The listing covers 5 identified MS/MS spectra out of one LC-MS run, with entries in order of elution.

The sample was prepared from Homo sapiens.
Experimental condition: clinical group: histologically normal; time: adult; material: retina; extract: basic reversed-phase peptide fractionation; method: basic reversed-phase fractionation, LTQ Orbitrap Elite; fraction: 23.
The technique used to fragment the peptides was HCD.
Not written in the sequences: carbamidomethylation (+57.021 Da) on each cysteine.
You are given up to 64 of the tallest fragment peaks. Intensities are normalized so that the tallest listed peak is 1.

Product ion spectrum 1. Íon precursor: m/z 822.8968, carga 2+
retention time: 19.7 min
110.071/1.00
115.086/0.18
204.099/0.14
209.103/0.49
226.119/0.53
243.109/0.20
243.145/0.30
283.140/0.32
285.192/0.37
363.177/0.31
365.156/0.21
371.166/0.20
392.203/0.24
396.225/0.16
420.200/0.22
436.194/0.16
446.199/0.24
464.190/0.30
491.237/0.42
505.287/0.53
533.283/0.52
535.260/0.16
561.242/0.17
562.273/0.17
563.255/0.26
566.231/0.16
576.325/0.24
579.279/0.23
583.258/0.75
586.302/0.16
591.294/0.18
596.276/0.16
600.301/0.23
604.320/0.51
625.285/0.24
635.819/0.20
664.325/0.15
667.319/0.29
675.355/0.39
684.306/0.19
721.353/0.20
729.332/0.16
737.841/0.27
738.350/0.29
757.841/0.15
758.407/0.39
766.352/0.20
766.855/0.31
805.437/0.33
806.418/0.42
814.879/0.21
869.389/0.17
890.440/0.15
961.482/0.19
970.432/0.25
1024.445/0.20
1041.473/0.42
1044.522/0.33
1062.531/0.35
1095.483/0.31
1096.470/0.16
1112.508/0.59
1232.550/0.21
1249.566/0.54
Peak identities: 204.099 -> y2 | 446.199 -> y5 | 583.258 -> y6 | 684.306 -> y7 | 869.389 -> y9 | 970.432 -> y10 | 1041.473 -> y11 | 1112.508 -> y12 | 1249.566 -> y13 | 625.285 -> y13++ | 737.841 -> y15++ | 766.352 -> y16++ | 396.225 -> b4 | 533.283 -> b5 | 604.320 -> b6 | 675.355 -> b7 | 890.440 -> b9 | 961.482 -> b10 | 1062.531 -> b11 | 600.301 -> b12++ | 635.819 -> b13++ | 664.325 -> b14++ | 721.353 -> b15++ | 566.231 -> y6-NH3 | 1024.445 -> y11-NH3 | 1095.483 -> y12-NH3 | 1232.550 -> y13-NH3 | 729.332 -> y15-NH3++ | 757.841 -> y16-NH3++ | 586.302 -> b6-H2O | 1044.522 -> b11-H2O | 591.294 -> b12-H2O++ | 505.287 -> a5 | 576.325 -> a6 | 209.103 -> int. HA | 226.119 -> int. PQ | 243.109 -> int. NQ | 283.140 -> int. GPQ | 363.177 -> int. PQH | 371.166 -> int. AGNQ | 420.200 -> int. GPQH | 110.071 -> imm H | 766.855 -> y16++ isotope
Candidate peptides: {"IGPQHAATNATHAGNQG": "99%"}
PTMs: none | Bonds covered: 14 of 16 | Protein's organism: Homo sapiens

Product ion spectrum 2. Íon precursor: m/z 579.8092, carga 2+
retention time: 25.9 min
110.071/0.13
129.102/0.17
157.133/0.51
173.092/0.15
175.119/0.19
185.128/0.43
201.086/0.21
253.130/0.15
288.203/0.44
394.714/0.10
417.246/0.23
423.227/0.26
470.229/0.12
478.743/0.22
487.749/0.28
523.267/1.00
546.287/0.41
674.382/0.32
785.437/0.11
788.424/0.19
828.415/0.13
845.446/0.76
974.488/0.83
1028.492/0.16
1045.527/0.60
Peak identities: 175.119 -> y1 | 288.203 -> y2 | 417.246 -> y3 | 546.287 -> y4 | 674.382 -> y5 | 788.424 -> y6 | 394.714 -> y6++ | 845.446 -> y7 | 423.227 -> y7++ | 974.488 -> y8 | 487.749 -> y8++ | 1045.527 -> y9 | 523.267 -> y9++ | 185.128 -> b2 | 828.415 -> y7-NH3 | 478.743 -> y8-H2O++ | 1028.492 -> y9-NH3 | 157.133 -> a2 | 173.092 -> int. AE-CO | 201.086 -> int. AE
Candidate peptides: {"IAEGNKEELR": "99%"}
PTMs: none | Bonds covered: 9 of 9 | Protein's organism: Homo sapiens

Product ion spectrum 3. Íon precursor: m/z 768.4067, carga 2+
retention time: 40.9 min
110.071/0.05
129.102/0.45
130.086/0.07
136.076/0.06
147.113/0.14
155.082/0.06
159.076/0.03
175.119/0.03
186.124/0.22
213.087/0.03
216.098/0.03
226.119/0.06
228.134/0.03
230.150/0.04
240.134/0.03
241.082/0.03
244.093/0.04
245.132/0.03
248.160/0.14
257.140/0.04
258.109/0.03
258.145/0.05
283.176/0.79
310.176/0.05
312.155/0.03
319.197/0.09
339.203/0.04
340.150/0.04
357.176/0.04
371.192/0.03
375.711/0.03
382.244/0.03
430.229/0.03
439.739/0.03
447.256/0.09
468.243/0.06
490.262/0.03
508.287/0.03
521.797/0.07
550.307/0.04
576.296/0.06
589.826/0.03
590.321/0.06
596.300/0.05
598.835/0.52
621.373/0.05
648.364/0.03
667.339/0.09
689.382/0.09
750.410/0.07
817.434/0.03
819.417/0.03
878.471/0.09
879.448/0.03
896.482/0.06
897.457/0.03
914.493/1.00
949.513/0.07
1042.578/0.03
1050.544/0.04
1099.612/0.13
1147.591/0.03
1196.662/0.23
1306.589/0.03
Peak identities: 147.113 -> y1 | 248.160 -> y2 | 319.197 -> y3 | 447.256 -> y4 | 576.296 -> y5 | 689.382 -> y6 | 817.434 -> y7 | 914.493 -> y8 | 521.797 -> y9++ | 1099.612 -> y10 | 550.307 -> y10++ | 1196.662 -> y11 | 598.835 -> y11++ | 648.364 -> y12++ | 241.082 -> b2 | 340.150 -> b3 | 129.102 -> y1-H2O | 130.086 -> y1-NH3 | 230.150 -> y2-H2O | 430.229 -> y4-NH3 | 896.482 -> y8-H2O | 589.826 -> y11-H2O++ | 590.321 -> y11-NH3++ | 213.087 -> a2 | 312.155 -> a3 | 155.082 -> int. PG | 186.124 -> int. GK | 226.119 -> int. PQ | 258.109 -> int. EQ | 283.176 -> int. PGK | 339.203 -> int. PQL | 371.192 -> int. QLE | 382.244 -> int. VPGK | 468.243 -> int. PQLE | 508.287 -> int. PGKPQ | 596.300 -> int. PQLEQ | 621.373 -> int. PGKPQL | 667.339 -> int. PQLEQA
Candidate peptides: {"[-17.0265]-QEVPGKPQLEQATK": "99%"}
PTMs: cyclisation to pyroglutamate on the N-terminus | Bonds covered: 12 of 13 | Protein's organism: Homo sapiens

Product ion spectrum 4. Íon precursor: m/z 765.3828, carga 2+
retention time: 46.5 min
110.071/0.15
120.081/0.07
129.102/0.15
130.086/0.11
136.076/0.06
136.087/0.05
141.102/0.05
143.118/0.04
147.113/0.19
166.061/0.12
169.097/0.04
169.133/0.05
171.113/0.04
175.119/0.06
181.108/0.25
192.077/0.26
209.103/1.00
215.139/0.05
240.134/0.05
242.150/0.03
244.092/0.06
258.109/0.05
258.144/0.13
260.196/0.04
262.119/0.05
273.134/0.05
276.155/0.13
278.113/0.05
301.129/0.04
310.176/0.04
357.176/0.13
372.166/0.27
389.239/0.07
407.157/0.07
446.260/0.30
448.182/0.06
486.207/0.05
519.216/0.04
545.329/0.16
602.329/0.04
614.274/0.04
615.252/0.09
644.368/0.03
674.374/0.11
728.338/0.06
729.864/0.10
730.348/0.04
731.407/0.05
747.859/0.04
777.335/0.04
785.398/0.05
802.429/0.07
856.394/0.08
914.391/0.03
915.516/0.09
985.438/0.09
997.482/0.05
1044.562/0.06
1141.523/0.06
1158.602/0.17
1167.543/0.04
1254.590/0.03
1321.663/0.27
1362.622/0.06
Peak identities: 147.113 -> y1 | 276.155 -> y2 | 389.239 -> y3 | 446.260 -> y4 | 545.329 -> y5 | 674.374 -> y6 | 802.429 -> y7 | 915.516 -> y8 | 1044.562 -> y9 | 1158.602 -> y10 | 1321.663 -> y11 | 729.864 -> y12++ | 209.103 -> b2 | 372.166 -> b3 | 486.207 -> b4 | 615.252 -> b5 | 728.338 -> b6 | 856.394 -> b7 | 985.438 -> b8 | 1141.523 -> b10 | 129.102 -> y1-H2O | 130.086 -> y1-NH3 | 258.144 -> y2-H2O | 785.398 -> y7-NH3 | 181.108 -> a2 | 143.118 -> int. GL-CO | 171.113 -> int. GL | 242.150 -> int. LQ | 244.092 -> int. NE | 258.109 -> int. QE | 273.134 -> int. HY-CO | 278.113 -> int. YN | 301.129 -> int. HY | 357.176 -> int. NEL | 407.157 -> int. YNE | 110.071 -> imm H | 136.076 -> imm Y
Candidate peptides: {"AHYNELQEVGLEK": "99%"}
PTMs: none | Bonds covered: 12 of 12 | Protein's organism: Homo sapiens

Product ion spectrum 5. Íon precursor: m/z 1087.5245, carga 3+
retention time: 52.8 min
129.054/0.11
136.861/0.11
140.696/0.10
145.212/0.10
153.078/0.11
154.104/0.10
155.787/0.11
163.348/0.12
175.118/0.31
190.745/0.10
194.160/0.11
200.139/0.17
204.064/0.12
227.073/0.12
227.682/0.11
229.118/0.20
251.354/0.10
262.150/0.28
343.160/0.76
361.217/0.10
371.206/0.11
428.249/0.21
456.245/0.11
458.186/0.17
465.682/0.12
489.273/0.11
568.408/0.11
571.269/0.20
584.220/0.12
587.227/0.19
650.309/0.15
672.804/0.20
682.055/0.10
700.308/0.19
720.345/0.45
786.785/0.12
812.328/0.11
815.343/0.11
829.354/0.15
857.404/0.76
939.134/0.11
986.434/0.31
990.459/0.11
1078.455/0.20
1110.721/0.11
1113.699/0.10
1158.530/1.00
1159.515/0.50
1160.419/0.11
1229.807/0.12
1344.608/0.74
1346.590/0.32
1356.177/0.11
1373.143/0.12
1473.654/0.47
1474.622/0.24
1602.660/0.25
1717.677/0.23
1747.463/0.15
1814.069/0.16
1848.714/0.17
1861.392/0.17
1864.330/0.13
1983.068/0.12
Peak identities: 175.118 -> y1 | 262.150 -> y2 | 361.217 -> y3 | 489.273 -> y4 | 720.345 -> y6 | 857.404 -> y7 | 986.434 -> y8 | 1158.530 -> y10 | 1344.608 -> y11 | 672.804 -> y11++ | 1473.654 -> y12 | 1078.455 -> y18-NH3++ | 343.160 -> int. LDN | 428.249 -> int. AKLD | 456.245 -> int. LDNL | 458.186 -> int. DNLD
Candidate peptides: {"[+42.0106]-ENLKHPKAKLDNLDEEWATEHACQVSR": "90%"}
PTMs: acetylation on the N-terminus | Bonds covered: 10 of 26 | Protein's organism: Homo sapiens